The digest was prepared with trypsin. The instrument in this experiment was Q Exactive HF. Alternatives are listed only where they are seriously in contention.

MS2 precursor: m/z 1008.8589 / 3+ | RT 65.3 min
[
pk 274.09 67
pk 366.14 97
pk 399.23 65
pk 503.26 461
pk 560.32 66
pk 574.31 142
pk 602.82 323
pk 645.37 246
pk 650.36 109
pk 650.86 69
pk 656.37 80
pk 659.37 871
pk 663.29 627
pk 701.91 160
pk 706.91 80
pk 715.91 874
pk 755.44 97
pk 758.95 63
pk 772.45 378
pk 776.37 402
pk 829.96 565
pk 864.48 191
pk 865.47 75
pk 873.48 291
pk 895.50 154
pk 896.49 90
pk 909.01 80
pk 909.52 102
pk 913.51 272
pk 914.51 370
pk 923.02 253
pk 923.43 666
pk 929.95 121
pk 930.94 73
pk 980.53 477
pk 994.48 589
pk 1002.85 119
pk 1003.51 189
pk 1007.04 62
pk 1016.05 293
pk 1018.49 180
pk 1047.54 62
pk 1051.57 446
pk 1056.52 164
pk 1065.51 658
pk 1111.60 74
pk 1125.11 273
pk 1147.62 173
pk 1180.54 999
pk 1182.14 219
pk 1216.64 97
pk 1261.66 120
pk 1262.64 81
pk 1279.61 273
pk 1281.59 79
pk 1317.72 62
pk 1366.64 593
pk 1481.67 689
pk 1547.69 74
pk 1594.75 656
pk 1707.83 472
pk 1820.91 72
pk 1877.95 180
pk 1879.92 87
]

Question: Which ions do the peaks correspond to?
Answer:
b3+	399.23
y5+	503.26
b10++	574.31
b11++	602.82
b12-H2O++	650.36
b12-NH3++	650.86
b5+	656.37
b12++	659.37
y6+	663.29
b13-H2O++	706.91
b13++	715.91
b6+	755.44
b14++	772.45
y7+	776.37
b15++	829.96
b16-H2O++	864.48
b16++	873.48
b8-H2O+	895.50
b8-NH3+	896.49
b8+	913.51
b17++	923.02
y8+	923.43
b18++	980.53
y9+	994.48
prec-H2O+++	1002.85
b19-H2O++	1007.04
b19++	1016.05
b20++	1051.57
y20++	1056.52
y10+	1065.51
b21++	1125.11
b10+	1147.62
y11+	1180.54
b23++	1261.66
y12+	1279.61
b12+	1317.72
y13+	1366.64
y14+	1481.67
y15+	1594.75
y16+	1707.83
y17+	1820.91
y18+	1877.95

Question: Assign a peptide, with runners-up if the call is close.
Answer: RLEKEVGTPHGIILDSVDAAFIC(+57.02)PGSSR
Confidence: secure